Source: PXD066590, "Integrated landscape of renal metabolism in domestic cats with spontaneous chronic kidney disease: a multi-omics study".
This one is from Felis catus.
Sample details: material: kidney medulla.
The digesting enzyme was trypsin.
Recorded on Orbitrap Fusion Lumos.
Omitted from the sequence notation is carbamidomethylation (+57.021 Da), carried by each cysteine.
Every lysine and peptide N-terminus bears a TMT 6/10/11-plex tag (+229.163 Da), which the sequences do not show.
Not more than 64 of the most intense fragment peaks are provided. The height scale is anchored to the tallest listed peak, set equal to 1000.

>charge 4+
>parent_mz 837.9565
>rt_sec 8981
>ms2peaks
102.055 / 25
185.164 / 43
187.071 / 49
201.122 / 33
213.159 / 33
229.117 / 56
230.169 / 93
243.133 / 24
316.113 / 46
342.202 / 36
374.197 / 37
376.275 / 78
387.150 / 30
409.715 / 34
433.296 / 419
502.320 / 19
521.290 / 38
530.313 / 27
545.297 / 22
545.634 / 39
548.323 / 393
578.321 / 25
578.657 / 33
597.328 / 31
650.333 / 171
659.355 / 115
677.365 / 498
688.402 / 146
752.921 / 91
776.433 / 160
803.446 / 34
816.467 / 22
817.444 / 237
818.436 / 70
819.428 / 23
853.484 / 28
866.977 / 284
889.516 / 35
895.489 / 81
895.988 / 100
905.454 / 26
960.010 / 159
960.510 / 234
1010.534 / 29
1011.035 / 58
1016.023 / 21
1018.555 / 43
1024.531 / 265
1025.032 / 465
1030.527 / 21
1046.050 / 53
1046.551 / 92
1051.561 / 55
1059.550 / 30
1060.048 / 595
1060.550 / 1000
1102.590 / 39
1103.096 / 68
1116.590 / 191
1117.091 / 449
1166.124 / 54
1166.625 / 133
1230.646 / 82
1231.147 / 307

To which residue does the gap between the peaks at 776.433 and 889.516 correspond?
A difference of 113.083 is observed; it matches leucine or isoleucine (L/I), residue mass 113.084.

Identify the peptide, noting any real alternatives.
SGFEPASLKEEVGEEAIVELVEN[Deamidated]GK [firm, 99%]

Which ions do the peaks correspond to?
102.055  imm(E)
185.164  internal IV-CO
187.071  internal GE
201.122  internal SL
213.159  internal IV
229.117  internal EV
230.169  tag ion
243.133  internal EL
316.113  internal GEE
342.202  internal IVE
376.275  y1+
387.150  internal GEEA
433.296  y2+
521.290  b3+
530.313  y3-H2O+
548.323  y3+
650.333  b4+
659.355  y4-H2O+
677.365  y4+
688.402  b9++
752.921  b10++
776.433  y5+
817.444  b11++
866.977  b12++
889.516  y6+
895.489  b13++
895.988  b13++ M+1
905.454  b7+
960.010  b14++
960.510  b14++ M+1
1016.023  b15-NH3++
1024.531  b15++
1025.032  b15++ M+1
1060.048  b16++
1060.550  b16++ M+1
1116.590  b17++
1117.091  b17++ M+1
1166.124  b18++
1166.625  b18++ M+1
1230.646  b19++

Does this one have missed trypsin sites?
1, namely after K9.

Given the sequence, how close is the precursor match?
The computed m/z is 837.9562; the error is therefore +0.4 ppm.